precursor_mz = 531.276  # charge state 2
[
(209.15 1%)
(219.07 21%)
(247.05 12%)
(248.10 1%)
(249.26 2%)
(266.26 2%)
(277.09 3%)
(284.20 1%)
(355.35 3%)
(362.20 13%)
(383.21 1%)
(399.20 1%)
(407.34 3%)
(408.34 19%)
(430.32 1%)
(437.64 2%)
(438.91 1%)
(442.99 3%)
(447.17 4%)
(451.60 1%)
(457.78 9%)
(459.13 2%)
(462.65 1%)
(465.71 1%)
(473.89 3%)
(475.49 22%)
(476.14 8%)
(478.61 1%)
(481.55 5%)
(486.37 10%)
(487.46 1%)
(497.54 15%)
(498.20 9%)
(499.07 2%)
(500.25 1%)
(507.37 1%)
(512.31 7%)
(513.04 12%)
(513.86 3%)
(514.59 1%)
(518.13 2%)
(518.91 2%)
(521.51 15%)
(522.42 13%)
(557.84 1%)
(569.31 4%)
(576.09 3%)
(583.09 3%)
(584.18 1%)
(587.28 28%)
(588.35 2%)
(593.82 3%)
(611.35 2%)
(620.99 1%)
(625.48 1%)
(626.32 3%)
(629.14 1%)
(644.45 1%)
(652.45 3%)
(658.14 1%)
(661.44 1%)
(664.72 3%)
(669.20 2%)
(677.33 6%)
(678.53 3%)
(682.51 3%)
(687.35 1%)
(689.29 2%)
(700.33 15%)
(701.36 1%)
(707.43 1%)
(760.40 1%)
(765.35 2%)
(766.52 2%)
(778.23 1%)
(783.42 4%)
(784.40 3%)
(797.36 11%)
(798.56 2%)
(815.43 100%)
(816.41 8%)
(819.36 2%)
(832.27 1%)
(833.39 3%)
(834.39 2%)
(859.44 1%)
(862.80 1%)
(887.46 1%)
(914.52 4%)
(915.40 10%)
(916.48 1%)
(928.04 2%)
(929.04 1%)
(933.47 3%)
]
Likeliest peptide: FVDLTMAHK (99%)
Chemical formula: C48H76N12O13S
Theoretical neutral mass: 1060.5376 Da
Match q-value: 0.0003
Precursor neutral mass: 1060.537 Da
Annotated peaks: a2 (219.07), b2 (247.05), y3 (355.35), b3 (362.20), y7++ (408.34), y8++ (457.78), y4 (486.37), y4 iso1 (487.46), y5-H2O (569.31), y5 (587.28), y5 iso1 (588.35), y6 (700.33), y6 iso1 (701.36), y7-H2O (797.36), y7-H2O iso1 (798.56), y7 (815.43), y7 iso1 (816.41), y8 (914.52), b8 (915.40), b8 iso1 (916.48)

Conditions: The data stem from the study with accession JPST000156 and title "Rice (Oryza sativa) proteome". Sampled organism(s): Oryza sativa. Conditions of this sample: material: undifferentiated cultured cells; extract: tryptic digest. For digestion, trypsin was used. Mass spectrometer used: LTQ Orbitrap. Expect fragment mass errors of up to 0.5 m/z.